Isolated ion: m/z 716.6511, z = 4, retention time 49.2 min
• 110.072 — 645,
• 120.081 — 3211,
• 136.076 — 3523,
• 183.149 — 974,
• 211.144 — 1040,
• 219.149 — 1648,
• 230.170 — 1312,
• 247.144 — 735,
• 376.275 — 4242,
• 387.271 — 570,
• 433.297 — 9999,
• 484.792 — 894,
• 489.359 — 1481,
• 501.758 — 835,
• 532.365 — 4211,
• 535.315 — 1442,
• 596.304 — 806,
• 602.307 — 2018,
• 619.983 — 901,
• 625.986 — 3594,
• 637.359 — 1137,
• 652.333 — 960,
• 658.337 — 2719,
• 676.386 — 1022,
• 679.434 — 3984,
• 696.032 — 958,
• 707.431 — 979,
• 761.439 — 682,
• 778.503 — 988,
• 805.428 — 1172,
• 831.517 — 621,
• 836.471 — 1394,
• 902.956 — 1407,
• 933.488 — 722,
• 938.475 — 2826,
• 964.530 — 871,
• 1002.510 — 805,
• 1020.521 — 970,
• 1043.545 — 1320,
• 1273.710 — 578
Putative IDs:
1. (tmt)-FIVLEHTPEGHAEDAPLVFVGK(tmt) | 99%
Modified residues: a TMT 6/10/11-plex tag on the N-terminus and a TMT 6/10/11-plex tag on K22; Chemical formula: C128[13C]8H209N29[15N]2O36; Theoretical neutral mass: 2862.5686 Da; Error: +2.3 ppm; Explained intensity: 72%; Bond coverage: 11 of 21; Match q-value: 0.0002; Protein match: Probable cytosol aminopeptidase (pepA, A0ABX6NJZ2); Precursor neutral mass: 2862.575 Da; Residues the ladder does not order: F1-E5, P8-D14
Interpreted peaks:
| m/z | ion |
|---|---|
| 110.072 | immonium H |
| 120.081 | immonium F |
| 183.149 | internal-PL-CO |
| 211.144 | internal-PL |
| 219.149 | internal-VF-CO |
| 230.170 | tag ion |
| 247.144 | internal-VF |
| 376.275 | y1+ |
| 433.297 | y2+ |
| 484.792 | b6++ |
| 532.365 | y3+ |
| 535.315 | b7++ |
| 602.307 | b14+++ |
| 625.986 | b15+++ |
| 658.337 | b16+++ |
| 679.434 | y4+ |
| 696.032 | b17+++ |
| 778.503 | y5+ |
| 831.517 | b5+ |
| 902.956 | b14++ |
| 938.475 | b15++ |
| 1043.545 | b17++ |

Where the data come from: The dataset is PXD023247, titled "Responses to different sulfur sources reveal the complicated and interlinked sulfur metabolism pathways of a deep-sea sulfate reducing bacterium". The sample was sourced from Oceanidesulfovibrio marinus. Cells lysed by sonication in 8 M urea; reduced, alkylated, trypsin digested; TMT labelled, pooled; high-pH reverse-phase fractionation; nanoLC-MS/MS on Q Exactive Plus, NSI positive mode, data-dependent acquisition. Sample details: run type: fraction series; strain: CS1; material: cells. Enzyme used for proteolysis: trypsin. Fragment spectra were generated by HCD and measured on Q Exactive Plus.